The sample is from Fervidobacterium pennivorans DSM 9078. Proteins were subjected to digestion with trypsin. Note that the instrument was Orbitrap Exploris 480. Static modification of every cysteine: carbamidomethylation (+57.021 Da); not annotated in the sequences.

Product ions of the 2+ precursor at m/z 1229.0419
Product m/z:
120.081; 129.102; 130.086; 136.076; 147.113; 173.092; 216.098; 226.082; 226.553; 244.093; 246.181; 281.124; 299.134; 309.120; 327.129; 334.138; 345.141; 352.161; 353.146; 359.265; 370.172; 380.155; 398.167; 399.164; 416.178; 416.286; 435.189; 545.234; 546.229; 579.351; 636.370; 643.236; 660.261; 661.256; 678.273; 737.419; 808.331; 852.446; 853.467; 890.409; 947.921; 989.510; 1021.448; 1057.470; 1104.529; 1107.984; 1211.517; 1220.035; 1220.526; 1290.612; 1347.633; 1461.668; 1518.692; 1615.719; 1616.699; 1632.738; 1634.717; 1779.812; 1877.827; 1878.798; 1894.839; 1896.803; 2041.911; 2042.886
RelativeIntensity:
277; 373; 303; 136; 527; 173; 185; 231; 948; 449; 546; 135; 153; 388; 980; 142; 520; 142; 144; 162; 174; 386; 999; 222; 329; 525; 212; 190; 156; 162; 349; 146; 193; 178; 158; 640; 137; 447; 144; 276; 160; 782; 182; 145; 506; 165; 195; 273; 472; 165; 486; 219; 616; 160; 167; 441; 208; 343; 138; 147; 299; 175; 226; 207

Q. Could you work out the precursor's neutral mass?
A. 2456.069 Da, where the mass equals 2 times (m/z − 1.00728).

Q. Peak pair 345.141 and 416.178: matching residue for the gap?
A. A difference of 71.037 is observed; it matches alanine (A), residue mass 71.037.

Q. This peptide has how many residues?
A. Peptide length = 22 residues.

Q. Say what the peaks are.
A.
immonium F 120.081
y1-H2O 129.102
y1-NH3 130.086
immonium Y 136.076
y1 147.113
internal TA 173.092
a2 216.098
b2-H2O 226.082
b2 244.093
y2 246.181
b3-H2O 327.129
internal AFD 334.138
b3 345.141
y3 359.265
b4-H2O 398.167
b4 416.178
y4 416.286
internal TAFD 435.189
b5-H2O 545.234
y5 579.351
y6 636.370
b6-H2O 660.261
b6 678.273
y7 737.419
y8 852.446
y16++ 890.409
y17++ 947.921
y9 989.510
y18++ 1021.448
y10 1104.529
prec-H2O++ 1220.035
prec-NH3++ 1220.526
y11 1290.612
y12 1347.633
y13 1461.668
y14 1518.692
y15-NH3 1615.719
y15 1632.738
y16 1779.812
y17 1894.839
y18 2041.911

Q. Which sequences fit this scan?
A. ENTAFDFNGNGWDHDTGYGLVK, probability 99%

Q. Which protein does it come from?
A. Fervidolysin (fls, Q93LQ6), residues 439 to 460.

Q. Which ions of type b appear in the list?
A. b2, b3, b4 and b6.

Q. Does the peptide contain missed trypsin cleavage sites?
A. There are none.